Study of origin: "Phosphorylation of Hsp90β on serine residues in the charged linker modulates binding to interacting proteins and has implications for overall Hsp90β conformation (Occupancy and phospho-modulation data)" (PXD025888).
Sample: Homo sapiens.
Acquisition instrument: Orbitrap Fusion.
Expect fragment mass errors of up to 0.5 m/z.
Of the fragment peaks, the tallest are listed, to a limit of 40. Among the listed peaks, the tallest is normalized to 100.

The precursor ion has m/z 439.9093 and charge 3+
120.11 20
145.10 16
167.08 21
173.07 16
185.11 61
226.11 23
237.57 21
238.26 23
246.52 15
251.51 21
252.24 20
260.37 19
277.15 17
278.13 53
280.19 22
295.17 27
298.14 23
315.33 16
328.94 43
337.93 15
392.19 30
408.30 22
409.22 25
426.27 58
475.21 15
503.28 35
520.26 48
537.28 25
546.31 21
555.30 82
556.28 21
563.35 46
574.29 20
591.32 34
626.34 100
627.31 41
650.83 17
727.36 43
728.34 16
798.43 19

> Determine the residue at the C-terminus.
Arginine, written R.

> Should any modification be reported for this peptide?
Yes. Present: a heavy SILAC label on R2 and a heavy SILAC label on R11.

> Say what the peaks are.
y5+ 626.34
y4+ 555.30
y1+ 185.11
y3+ 426.27
y4++ or b2-NH3+ 278.13
b4+ 520.26
y6+ 727.36
y5+ M+1 627.31
b4-NH3+ or y9-H2O++ 503.28
b5+ 591.32
b3+ 392.19
b2+ 295.17
y3-NH3+ 409.22
y4-H2O+ 537.28
y2+ 298.14
y3-H2O+ 408.30
y2-H2O+ 280.19
y4+ M+1 556.28
y1-H2O+ 167.08
b5-NH3+ 574.29
y7+ 798.43
b2-H2O+ 277.15
y6+ M+1 728.34

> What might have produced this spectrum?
{"QR(+10.01)PQATAEQIR(+10.01)": "99%"}

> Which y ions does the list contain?
y1, y2, y3, y4, y5, y6 and y7.